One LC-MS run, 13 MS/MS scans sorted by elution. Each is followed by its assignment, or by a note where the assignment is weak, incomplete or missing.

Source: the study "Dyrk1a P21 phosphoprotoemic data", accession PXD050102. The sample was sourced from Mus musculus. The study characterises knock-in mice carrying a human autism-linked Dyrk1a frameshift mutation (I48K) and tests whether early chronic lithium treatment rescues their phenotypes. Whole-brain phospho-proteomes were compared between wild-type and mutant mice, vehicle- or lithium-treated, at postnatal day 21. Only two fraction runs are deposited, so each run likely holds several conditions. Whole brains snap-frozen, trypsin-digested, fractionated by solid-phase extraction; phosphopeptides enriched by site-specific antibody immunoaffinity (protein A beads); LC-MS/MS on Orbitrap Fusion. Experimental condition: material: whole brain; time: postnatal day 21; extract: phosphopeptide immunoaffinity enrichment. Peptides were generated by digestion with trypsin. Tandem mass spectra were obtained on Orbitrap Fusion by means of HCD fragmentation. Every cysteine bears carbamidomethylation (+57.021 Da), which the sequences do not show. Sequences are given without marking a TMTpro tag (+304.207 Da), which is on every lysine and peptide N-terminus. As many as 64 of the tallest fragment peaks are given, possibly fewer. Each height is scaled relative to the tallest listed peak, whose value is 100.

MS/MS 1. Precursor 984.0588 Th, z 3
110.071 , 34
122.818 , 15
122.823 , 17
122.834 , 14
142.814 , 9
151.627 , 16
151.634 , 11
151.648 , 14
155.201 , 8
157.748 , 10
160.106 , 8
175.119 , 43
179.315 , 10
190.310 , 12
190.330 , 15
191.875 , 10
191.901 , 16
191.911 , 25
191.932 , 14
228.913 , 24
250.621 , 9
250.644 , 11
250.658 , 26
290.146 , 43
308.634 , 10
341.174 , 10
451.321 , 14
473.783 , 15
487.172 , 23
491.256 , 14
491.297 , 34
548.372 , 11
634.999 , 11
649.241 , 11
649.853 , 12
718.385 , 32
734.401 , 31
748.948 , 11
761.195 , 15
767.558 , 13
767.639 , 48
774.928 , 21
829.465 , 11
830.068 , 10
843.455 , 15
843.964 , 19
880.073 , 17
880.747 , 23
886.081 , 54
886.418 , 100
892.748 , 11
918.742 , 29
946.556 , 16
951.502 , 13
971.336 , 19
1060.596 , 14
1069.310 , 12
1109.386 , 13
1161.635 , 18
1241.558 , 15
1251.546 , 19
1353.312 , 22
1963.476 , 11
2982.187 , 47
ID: NTVDLVNTHHLHS[Phospho]S[Phospho]S[Phospho]DDEDDR, probable
Interpreted peaks:
y(1): 175.119
y(2): 290.146
y(5): 649.241
b(4): 734.401
b(6): 946.556
b(7): 1060.596
b(8): 1161.635
b(9) 2+: 649.853
b(10) 2+: 718.385
b(11) 2+: 774.928
b(12) 2+: 843.455
b(5)-H2O: 829.465
immonium H: 110.071
b(12) 2+ isotope: 843.964

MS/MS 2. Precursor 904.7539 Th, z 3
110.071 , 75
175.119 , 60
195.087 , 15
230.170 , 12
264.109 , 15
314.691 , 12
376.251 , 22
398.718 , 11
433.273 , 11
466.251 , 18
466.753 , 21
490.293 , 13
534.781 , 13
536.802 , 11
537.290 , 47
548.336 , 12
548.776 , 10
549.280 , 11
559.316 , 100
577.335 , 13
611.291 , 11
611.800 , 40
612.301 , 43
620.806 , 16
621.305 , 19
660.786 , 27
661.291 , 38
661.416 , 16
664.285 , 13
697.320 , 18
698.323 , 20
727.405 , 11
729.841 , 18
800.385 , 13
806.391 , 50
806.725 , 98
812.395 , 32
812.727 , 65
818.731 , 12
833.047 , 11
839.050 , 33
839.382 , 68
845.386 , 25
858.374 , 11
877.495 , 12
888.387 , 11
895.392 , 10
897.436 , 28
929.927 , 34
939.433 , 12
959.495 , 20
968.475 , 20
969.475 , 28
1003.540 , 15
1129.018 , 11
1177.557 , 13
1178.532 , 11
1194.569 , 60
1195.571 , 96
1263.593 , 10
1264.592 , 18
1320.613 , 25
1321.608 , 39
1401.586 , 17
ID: GSVISEGS[Phospho]PLTEQEESSPSHDR, likely; else GSVIS[Phospho]EGSPLTEQEESSPSHDR, unlikely
The doubt is over which residue is modified.
Interpreted peaks (first sequence):
y(1): 175.119
y(5): 611.291
y(6): 698.323
y(12): 1401.586
b(3): 548.336
b(4): 661.416
b(6): 877.495
b(8)-H3PO4: 1003.540
immonium H: 110.071

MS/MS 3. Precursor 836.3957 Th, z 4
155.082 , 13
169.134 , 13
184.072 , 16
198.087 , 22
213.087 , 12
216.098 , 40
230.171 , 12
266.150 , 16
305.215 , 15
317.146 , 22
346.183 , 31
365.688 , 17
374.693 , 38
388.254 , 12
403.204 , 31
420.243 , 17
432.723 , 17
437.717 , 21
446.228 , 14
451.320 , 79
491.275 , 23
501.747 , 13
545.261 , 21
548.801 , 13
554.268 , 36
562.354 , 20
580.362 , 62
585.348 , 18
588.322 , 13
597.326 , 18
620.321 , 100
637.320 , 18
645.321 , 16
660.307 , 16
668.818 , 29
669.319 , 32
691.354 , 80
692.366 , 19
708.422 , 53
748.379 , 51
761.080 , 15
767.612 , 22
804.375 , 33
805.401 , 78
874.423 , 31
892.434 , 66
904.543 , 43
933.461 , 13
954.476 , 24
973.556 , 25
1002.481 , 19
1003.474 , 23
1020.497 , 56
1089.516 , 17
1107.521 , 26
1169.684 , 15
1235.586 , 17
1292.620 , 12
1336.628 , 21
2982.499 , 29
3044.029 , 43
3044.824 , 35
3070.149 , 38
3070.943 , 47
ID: DAPRDDGCQISDIHVTGESEDMSAK as its M+1 isotope, likely
Interpreted peaks:
y(1): 451.320
y(15) 3+: 637.320
b(1): 420.243
b(2): 491.275
b(3): 588.322
b(9) 2+: 660.307
b(13) 2+: 874.423
y(16)-NH3 2+: 1003.474
intact tag: 305.215

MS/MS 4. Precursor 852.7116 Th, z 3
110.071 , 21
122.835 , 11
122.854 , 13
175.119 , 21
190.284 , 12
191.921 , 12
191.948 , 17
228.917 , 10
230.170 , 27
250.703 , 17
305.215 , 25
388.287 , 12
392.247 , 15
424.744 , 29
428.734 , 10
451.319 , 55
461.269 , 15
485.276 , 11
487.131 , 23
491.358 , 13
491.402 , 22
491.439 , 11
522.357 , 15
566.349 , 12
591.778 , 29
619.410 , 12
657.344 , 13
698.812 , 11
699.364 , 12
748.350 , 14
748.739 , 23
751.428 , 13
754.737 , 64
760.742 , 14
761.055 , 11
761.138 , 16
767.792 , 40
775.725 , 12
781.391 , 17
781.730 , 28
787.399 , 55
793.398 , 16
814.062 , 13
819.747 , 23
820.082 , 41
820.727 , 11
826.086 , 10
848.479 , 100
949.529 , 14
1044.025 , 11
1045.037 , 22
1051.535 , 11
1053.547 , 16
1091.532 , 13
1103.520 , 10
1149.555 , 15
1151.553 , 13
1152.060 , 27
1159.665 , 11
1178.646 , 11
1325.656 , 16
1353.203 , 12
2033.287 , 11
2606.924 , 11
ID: SS[Phospho]S[Phospho]TRS[Phospho]IDTQTPGGADK, unlikely; else SS[Phospho]S[Phospho]T[Phospho]RSIDTQTPGGADK, unlikely; else SS[Phospho]ST[Phospho]RS[Phospho]IDTQTPGGADK, unlikely; else SSS[Phospho]T[Phospho]RS[Phospho]IDTQTPGGADK, unlikely
The doubt is over which residue is modified.
Interpreted peaks (first sequence):
y(1): 451.319
y(2): 566.349
y(5): 751.428
y(6): 848.479
y(6) 2+: 424.744
y(7): 949.529
y(9): 1178.646
b(1): 392.247
b(2)-H3PO4: 461.269
intact tag: 305.215

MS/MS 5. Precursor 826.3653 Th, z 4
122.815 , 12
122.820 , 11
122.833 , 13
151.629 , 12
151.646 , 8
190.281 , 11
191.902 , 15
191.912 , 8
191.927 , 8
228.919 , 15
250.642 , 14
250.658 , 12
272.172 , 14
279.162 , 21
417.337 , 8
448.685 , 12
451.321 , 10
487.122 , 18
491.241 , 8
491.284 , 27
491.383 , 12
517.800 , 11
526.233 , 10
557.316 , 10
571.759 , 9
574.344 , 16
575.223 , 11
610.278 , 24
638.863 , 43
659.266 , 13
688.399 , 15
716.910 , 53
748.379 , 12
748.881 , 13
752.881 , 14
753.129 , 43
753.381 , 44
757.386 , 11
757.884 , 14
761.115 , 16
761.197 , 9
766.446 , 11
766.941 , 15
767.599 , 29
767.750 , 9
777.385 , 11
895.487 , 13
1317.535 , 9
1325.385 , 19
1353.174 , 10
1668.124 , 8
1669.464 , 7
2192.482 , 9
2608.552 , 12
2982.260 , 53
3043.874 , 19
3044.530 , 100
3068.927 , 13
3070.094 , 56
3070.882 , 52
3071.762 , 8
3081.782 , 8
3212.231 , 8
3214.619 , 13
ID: RVQTASSIEVGVEEPAS[Phospho]S[Phospho]DS[Phospho]GDERPR, probable
Interpreted peaks:
y(2): 272.172
y(4): 557.316
y(4) 2+: 279.162
y(7) 2+: 448.685
b(7) 2+: 517.800
b(8) 2+: 574.344
b(9) 2+: 638.863
b(10) 2+: 688.399
b(11) 2+: 716.910
b(12) 2+: 766.446
b(14) 2+: 895.487
b(12) 2+ isotope: 766.941

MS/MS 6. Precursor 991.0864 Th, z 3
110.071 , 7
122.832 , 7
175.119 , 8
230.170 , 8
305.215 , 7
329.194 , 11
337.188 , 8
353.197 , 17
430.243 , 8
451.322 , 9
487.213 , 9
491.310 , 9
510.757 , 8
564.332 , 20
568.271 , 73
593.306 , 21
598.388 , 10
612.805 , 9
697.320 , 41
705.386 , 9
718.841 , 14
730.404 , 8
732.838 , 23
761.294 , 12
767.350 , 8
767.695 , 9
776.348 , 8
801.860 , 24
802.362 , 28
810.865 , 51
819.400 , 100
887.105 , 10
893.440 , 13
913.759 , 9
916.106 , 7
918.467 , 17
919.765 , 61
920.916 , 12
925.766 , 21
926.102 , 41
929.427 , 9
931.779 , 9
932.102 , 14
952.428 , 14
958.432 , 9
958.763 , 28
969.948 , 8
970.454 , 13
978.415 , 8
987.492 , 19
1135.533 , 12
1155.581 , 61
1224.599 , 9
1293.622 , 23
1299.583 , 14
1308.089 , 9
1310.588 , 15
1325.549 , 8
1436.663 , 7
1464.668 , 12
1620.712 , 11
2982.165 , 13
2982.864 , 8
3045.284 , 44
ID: ERDWEN[Deamidated]GS[Phospho]NASSPAS[Phospho]VPEYTGPR, probable
Interpreted peaks:
y(1): 175.119
y(3): 329.194
y(4): 430.243
y(5): 593.306
y(7): 819.400
y(8): 918.467
b(3): 705.386
b(3) 2+: 353.197
b(5) 2+: 510.757
b(6): 1135.533
b(6) 2+: 568.271
y(9)-H3PO4: 987.492
y(11)-H3PO4: 1155.581
b(11)-H3PO4 2+: 767.350
b(12)-H3PO4: 1620.712
b(12)-H3PO4 2+: 810.865
b(15)-H3PO4 2+: 978.415
parent-H3PO4 3+: 958.432
intact tag: 305.215
parent-H3PO4 3+ isotope: 958.763

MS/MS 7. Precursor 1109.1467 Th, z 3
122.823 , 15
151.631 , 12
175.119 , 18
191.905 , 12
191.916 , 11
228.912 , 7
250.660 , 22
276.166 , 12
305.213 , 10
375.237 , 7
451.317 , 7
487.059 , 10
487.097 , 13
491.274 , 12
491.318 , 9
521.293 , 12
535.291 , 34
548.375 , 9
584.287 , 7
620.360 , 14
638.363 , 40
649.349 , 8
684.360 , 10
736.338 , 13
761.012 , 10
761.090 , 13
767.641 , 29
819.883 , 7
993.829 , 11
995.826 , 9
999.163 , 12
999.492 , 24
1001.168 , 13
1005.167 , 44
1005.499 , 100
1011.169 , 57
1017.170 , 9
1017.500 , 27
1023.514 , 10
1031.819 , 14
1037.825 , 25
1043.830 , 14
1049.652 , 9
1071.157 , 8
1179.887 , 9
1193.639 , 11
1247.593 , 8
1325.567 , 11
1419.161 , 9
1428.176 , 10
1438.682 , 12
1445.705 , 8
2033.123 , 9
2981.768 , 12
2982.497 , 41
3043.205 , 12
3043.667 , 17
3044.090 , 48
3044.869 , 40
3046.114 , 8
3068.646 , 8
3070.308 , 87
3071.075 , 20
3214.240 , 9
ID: SEVTSQSGLSNS[Phospho]SDS[Phospho]LDSSTRPPS[Phospho]VTR, unlikely; else SEVTSQSGLS[Phospho]NSSDS[Phospho]LDSSTRPPS[Phospho]VTR, unlikely; else SEVT[Phospho]SQSGLS[Phospho]NSSDSLDSSTRPPS[Phospho]VTR, unlikely; else SEVT[Phospho]SQSGLSNS[Phospho]SDSLDSSTRPPS[Phospho]VTR, unlikely
The doubt is over which residue is modified.
Interpreted peaks (first sequence):
y(1): 175.119
y(2): 276.166
y(3): 375.237
y(6): 736.338
y(10) 2+: 584.287
b(2): 521.293
b(3): 620.360
b(7): 1023.514
b(9): 1193.639
y(6)-H3PO4: 638.363
y(10)-H3PO4 2+: 535.291
y(12)-H3PO4 2+: 649.349
b(7)-H2O: 1005.499
intact tag: 305.213

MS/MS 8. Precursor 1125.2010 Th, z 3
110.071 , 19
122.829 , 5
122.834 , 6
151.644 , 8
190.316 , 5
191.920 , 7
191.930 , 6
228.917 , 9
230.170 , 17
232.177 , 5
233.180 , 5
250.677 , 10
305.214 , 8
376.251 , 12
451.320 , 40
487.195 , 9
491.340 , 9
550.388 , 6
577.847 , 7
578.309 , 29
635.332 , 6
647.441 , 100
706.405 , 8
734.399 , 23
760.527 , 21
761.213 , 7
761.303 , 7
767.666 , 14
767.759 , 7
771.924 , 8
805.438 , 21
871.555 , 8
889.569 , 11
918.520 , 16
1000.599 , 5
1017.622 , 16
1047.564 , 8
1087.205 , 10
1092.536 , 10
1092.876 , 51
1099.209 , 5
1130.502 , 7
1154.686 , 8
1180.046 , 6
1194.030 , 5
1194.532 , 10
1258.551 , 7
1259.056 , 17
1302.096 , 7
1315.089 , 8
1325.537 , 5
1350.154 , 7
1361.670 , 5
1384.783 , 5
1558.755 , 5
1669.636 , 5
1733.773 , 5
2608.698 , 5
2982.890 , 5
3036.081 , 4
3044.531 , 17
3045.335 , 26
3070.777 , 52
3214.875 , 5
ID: ASDGVALES[Phospho]EDEEDSATEHQELPVK, probable
Interpreted peaks:
y(1): 451.320
y(2): 550.388
y(3): 647.441
y(4): 760.527
y(5): 889.569
y(6): 1017.622
y(7): 1154.686
y(7) 2+: 577.847
y(9): 1384.783
y(11) 2+: 771.924
b(1): 376.251
b(3): 578.309
b(4): 635.332
b(5): 734.399
b(6): 805.438
b(7): 918.520
b(8): 1047.564
y(5)-H2O: 871.555
y(6)-NH3: 1000.599
b(14)-H3PO4: 1733.773
b(20)-H3PO4 2+: 1194.030
b(21)-H3PO4 2+: 1258.551
b(22)-H3PO4 2+: 1315.089
a(5): 706.405
parent-H3PO4 3+: 1092.536
immonium H: 110.071
intact tag: 305.214
b(20)-H3PO4 2+ isotope: 1194.532
b(21)-H3PO4 2+ isotope: 1259.056

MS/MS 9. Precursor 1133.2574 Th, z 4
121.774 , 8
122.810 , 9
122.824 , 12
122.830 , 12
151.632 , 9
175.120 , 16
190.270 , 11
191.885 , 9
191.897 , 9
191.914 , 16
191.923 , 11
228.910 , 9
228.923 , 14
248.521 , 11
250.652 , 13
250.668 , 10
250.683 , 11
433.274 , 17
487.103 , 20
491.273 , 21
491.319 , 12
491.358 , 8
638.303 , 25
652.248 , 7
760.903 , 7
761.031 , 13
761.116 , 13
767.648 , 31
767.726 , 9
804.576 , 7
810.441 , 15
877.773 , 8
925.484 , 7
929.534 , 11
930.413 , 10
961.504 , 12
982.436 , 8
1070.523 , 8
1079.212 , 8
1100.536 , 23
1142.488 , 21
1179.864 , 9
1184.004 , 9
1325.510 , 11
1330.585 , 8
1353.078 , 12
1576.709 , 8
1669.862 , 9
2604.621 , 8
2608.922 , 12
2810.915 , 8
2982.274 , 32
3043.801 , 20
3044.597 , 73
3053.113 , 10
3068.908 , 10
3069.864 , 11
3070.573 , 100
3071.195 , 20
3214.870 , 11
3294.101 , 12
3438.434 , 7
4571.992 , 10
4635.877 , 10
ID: QPQGTIPHVEEVTEAGDSEGEQSY[Phospho]FVSTPDEYPGGHDR as its M+1 isotope, possible; else QPQGTIPHVEEVTEAGDS[Phospho]EGEQSYFVSTPDEYPGGHDR as its M+1 isotope, unlikely; else QPQGTIPHVEEVTEAGDSEGEQS[Phospho]YFVSTPDEYPGGHDR as its M+1 isotope, unlikely
The doubt is over which residue is modified.
Interpreted peaks (first sequence):
y(1): 175.120
y(6): 638.303
y(8): 930.413
y(10): 1142.488
y(14): 1576.709
b(1): 433.274
b(6): 929.534
b(11) 2+: 760.903
b(12) 2+: 810.441
b(14) 2+: 925.484

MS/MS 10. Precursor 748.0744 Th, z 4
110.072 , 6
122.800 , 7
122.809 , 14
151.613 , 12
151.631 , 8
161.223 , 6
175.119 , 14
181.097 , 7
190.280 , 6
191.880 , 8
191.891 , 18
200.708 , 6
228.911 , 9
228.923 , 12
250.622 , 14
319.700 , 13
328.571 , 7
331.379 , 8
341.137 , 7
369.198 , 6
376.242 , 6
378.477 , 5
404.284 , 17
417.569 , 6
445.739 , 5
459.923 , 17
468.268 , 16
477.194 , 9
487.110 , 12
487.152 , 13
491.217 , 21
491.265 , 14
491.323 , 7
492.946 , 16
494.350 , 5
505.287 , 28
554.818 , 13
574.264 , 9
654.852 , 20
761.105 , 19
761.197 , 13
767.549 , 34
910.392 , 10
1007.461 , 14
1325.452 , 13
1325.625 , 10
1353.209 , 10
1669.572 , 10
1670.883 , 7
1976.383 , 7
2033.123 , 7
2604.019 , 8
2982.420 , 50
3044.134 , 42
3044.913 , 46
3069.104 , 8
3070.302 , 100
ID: VPHLEEVMS[Phospho]PVTT[Phospho]PT[Phospho]DEDVGHR, likely; else VPHLEEVMS[Phospho]PVT[Phospho]TPT[Phospho]DEDVGHR, unlikely
The doubt is over which residue is modified.
Interpreted peaks (first sequence):
y(1): 175.119
y(3): 369.198
y(4): 468.268
b(1): 404.284
b(3) 2+: 319.700
b(4) 2+: 376.242
b(6) 2+: 505.287
b(7) 2+: 554.818
y(8)-H3PO4: 910.392
y(9)-H3PO4: 1007.461
b(9)-H3PO4 2+: 654.852
immonium H: 110.072

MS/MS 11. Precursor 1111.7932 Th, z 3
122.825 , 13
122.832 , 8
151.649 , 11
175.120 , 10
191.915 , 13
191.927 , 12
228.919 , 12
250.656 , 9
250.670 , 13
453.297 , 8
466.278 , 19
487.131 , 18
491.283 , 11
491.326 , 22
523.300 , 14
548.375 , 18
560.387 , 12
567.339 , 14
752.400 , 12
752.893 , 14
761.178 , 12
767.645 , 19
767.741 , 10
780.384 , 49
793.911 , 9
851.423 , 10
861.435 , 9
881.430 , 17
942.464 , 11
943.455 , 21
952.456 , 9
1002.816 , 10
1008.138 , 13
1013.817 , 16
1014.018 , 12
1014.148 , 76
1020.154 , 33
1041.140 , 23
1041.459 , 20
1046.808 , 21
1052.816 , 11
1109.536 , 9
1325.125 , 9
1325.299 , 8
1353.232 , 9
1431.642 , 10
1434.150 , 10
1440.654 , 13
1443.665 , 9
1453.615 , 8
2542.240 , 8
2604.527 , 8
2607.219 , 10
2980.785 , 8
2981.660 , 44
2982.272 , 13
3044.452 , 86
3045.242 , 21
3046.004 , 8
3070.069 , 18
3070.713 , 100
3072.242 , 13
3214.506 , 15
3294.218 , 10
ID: VRPYIAEGES[Phospho]DT[Phospho]DS[Phospho]DLCTPCGPPPR, probable
Interpreted peaks:
y(1): 175.120
y(4): 466.278
y(5): 523.300
y(7): 780.384
y(8): 881.430
y(9): 1041.459
b(2): 560.387
b(7) 2+: 567.339
y(13)-H3PO4: 1453.615
b(11)-H3PO4 2+: 752.400

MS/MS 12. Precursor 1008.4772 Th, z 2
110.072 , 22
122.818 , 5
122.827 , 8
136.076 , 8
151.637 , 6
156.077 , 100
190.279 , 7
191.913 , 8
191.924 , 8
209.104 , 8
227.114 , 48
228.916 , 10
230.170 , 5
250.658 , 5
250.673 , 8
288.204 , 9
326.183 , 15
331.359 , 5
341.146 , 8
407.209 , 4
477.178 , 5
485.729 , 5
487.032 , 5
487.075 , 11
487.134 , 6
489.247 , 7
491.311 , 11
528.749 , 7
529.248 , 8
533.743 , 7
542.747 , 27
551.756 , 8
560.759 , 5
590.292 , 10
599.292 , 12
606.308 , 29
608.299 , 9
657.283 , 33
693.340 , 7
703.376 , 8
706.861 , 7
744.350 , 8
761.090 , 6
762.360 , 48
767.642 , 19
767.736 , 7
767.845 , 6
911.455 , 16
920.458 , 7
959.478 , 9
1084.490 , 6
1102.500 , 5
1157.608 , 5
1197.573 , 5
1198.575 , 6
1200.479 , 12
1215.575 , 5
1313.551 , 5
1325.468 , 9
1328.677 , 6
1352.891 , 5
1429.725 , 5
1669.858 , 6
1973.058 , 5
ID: GEDSS[Phospho]PENILTYVAH, confident
Interpreted peaks:
y(1): 156.077
y(2): 227.114
y(3): 326.183
y(4): 489.247
y(5): 590.292
y(6): 703.376
b(3): 606.308
b(4): 693.340
b(8): 1200.479
b(9): 1313.551
y(2)-H2O: 209.104
b(5)-H3PO4: 762.360
b(8)-H3PO4: 1102.500
b(9)-H3PO4: 1215.575
b(10)-H3PO4: 1328.677
b(11)-H3PO4: 1429.725
parent-H3PO4 2+: 959.478
internal PEN: 341.146
immonium H: 110.072
immonium Y: 136.076

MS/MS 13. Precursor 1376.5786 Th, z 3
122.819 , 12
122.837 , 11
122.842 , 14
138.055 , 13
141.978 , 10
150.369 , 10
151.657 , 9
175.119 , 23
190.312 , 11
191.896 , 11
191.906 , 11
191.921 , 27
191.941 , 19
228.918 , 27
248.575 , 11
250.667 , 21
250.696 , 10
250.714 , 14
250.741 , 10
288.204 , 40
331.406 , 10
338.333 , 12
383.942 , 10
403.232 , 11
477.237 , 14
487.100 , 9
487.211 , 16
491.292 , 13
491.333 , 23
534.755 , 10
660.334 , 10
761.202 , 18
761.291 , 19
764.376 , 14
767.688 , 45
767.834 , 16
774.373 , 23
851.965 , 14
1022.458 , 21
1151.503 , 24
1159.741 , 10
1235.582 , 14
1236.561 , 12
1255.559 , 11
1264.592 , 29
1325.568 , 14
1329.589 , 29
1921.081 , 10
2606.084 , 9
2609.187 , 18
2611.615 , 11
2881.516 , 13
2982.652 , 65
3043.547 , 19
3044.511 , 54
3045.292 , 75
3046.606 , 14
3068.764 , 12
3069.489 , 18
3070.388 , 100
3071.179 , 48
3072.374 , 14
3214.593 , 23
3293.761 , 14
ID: SQEDEEEISTS[Phospho]PGVSEFVS[Phospho]GAFDTCSLNQEDLR as its M+1 isotope, unlikely; else SQEDEEEISTS[Phospho]PGVS[Phospho]EFVSGAFDTCSLNQEDLR as its M+1 isotope, unlikely; else SQEDEEEIS[Phospho]TS[Phospho]PGVSEFVSGAFDTCSLNQEDLR as its M+1 isotope, unlikely; else SQEDEEEIST[Phospho]S[Phospho]PGVSEFVSGAFDTCSLNQEDLR as its M+1 isotope, unlikely
The doubt is over which residue is modified.
Interpreted peaks (first sequence):
y(1): 175.119
y(2): 288.204
y(3): 403.232
y(5): 660.334
y(6): 774.373
y(10): 1235.582
b(4): 764.376
b(6): 1022.458
b(7): 1151.503
b(8): 1264.592